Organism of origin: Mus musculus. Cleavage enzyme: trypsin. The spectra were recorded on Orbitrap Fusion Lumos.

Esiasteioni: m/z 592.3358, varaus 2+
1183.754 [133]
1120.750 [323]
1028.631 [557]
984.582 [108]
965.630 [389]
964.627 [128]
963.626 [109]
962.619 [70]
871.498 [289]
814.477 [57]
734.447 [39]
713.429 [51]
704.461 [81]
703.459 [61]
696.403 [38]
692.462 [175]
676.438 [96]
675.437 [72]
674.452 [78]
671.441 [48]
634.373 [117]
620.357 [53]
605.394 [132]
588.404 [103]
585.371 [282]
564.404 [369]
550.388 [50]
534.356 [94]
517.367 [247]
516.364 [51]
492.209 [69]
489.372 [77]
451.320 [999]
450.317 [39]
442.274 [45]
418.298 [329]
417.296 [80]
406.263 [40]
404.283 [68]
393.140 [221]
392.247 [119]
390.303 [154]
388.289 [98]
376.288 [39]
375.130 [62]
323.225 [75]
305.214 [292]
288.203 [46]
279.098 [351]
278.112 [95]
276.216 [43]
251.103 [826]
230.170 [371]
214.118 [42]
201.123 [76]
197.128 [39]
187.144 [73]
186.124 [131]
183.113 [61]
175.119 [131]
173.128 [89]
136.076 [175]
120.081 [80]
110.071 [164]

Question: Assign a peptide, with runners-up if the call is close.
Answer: DYNVQIK[+304.2071]
Probability: 0.98

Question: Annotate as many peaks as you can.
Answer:
immonium Y: 136.076
a2: 251.103
b2: 279.098
intact tag: 305.214
b3-H2O: 375.130
b3: 393.140
y1: 451.320
b4: 492.209
y2: 564.404
y3-H2O: 674.452
y3-NH3: 675.437
y3: 692.462

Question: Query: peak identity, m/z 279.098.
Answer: m/z: 279.098 | Ion: b2 | Description: the first 2 residues (DY), charge 1+